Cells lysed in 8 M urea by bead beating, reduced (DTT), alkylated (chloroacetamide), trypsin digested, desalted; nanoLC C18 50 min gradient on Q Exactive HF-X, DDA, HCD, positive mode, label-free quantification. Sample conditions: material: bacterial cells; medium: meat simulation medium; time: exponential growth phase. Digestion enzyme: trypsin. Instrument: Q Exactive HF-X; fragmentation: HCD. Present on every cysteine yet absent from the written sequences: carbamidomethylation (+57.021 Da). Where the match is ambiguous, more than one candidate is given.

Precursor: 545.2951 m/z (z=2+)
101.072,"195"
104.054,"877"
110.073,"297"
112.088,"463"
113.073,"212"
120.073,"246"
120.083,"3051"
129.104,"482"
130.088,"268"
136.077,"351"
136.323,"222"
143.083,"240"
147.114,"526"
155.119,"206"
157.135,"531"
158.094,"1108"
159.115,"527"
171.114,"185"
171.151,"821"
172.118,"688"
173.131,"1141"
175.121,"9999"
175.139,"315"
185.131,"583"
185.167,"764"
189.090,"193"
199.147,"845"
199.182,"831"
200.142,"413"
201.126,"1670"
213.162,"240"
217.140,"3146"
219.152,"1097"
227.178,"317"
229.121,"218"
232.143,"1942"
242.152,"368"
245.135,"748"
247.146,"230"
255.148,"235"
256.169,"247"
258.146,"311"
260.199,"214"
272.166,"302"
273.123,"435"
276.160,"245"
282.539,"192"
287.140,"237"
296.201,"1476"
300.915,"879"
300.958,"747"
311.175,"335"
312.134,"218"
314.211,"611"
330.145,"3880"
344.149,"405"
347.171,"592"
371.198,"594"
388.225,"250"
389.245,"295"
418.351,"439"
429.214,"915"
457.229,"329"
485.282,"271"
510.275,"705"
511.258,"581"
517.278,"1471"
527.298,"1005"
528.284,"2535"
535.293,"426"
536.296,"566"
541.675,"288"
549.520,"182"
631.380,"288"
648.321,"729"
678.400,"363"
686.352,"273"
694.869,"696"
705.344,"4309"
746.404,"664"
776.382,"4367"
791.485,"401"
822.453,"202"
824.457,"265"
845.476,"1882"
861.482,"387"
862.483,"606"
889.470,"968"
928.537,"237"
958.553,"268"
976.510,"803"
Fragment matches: y1 +R (175.12), y2 +G (232.14), y3 +D (347.17), y5 +GL (517.28), y6 +M (648.32), y7 +G (705.34), y8 +A (776.38), y9 +I (889.47), b2 +LS (201.13), b3 +I (314.21), y1-NH3 (158.09), y3-NH3 (330.15), b3-H2O (296.20), a2 (173.13), p-H2O^2+ (536.30), int. IA-CO (157.14), int. GL (171.11), int. IA (185.13), int. LD (229.12), int. IAG (242.15), int. SIA (272.17), immonium M (104.05), immonium R-NH3 (112.09)
Proposed peptides:
1. LSIAGMGLDGR (99%)
PTMs: none; Elemental formula: C45H80N14O15S; Calculated monoisotopic mass: 1088.5648 Da; Error: +9.9 ppm; Matched intensity: 50%; Stretches of unproven order: L1-S2, G7-L8